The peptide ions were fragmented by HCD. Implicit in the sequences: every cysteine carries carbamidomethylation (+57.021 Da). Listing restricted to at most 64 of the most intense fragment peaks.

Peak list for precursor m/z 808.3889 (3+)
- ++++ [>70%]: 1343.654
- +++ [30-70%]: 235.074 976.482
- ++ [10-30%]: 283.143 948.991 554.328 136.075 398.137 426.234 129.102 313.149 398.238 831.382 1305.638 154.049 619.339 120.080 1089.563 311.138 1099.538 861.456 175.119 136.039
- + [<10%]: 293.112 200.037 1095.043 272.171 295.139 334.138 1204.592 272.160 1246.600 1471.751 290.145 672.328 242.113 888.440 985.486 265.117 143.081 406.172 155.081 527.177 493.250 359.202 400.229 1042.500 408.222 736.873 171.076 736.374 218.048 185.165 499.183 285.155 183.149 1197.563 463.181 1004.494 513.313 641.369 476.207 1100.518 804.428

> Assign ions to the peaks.
120.080 is Imm-F | 136.075 is Imm-Y | 155.081 is int(PG) | 171.076 is b2-CH4SO | 175.119 is y1 | 235.074 is b2 | 242.113 is int(PGS) | 265.117 is int(YE-CO) | 272.160 is int(SAL) | 293.112 is int(YE) | 313.149 is int(PGSA) | 334.138 is b3-CH4SO | 359.202 is y3-H2O | 398.137 is b3 | 426.234 is int(PGSAL) | 463.181 is b4-CH4SO | 493.250 is y9++ | 499.183 is a4 | 527.177 is b4 | 554.328 is int(PGSALK) | 619.339 is y5 | 672.328 is y13++ | 736.374 is y14++ | 736.873 is y14++ isotope | 888.440 is y8 | 948.991 is y19++ | 985.486 is y9 | 1095.043 is y21++ | 1099.538 is y11 | 1246.600 is y12 | 1343.654 is y13 | 1471.751 is y14

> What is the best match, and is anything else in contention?
SM[Oxidation]YEPGSALKPFGGPPGDELTTR
How sure: 0.99

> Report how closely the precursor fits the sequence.
That is an error of -1.1 ppm, since the calculated m/z is 808.3898.